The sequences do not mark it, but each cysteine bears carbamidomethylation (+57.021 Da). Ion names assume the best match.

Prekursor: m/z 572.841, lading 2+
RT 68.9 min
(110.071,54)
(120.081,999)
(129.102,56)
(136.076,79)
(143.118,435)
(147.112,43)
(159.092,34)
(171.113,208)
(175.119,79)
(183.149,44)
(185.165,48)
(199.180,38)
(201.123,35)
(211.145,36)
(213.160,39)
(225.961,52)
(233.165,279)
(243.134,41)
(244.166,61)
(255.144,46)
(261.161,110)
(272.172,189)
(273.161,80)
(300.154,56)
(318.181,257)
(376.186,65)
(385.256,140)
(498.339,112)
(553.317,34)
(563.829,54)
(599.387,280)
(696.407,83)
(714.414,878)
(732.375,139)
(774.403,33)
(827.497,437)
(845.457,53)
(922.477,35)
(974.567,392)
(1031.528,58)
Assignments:
* 120.081 = Imm-F
* 143.118 = a2
* 171.113 = b2
* 175.119 = y1
* 183.149 = int LP-CO
* 211.145 = int LP
* 233.165 = int IF-CO
* 255.144 = y2-NH3
* 261.161 = int IF
* 272.172 = y2
* 318.181 = b3
* 376.186 = int FLD
* 385.256 = y3
* 498.339 = y4
* 563.829 = prec-H2O^2+
* 599.387 = y5
* 696.407 = y6-H2O
* 714.414 = y6
* 827.497 = y7
* 974.567 = y8
Best hit: GIFLDTILPR - high, 99%
Modified residues: none | Formula: C54H89N13O14 | Calculated monoisotopic mass: 1143.6652 Da | Matched intensity: 83% | Neutral mass: 1143.667 Da

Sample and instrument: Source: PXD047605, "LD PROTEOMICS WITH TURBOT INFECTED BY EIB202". Species sampled: Scophthalmus maximus. Conditions of this sample: material: liver lipid droplets; time: 48 hours post-injection; treatment: PBS injection (control). Proteolysis was carried out with trypsin. Fragmentation by HCD; spectra measured on Q Exactive HF.